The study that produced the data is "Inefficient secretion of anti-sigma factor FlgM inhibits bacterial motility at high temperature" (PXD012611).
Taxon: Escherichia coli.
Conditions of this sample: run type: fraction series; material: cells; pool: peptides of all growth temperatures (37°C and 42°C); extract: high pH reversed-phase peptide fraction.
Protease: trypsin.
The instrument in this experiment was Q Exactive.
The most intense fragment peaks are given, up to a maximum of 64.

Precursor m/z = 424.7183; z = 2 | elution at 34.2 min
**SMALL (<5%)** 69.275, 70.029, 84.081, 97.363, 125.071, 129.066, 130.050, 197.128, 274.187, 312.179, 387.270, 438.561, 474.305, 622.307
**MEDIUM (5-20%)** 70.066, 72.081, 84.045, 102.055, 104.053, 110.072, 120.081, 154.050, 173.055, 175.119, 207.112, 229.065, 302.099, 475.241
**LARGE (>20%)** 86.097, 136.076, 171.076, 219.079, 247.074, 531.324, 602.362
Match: DMNITVR
Match probability: 70%
Competing matches: something unlisted [30%]
Assigned peaks:
| m/z | ion |
|---|---|
| 175.119 | y1 |
| 274.187 | y2 |
| 602.362 | y5 |
| 247.074 | b2 |
| 229.065 | b2-H2O |
| 219.079 | a2 |
| 72.081 | imm V |
| 86.097 | imm L/I |
| 104.053 | imm M |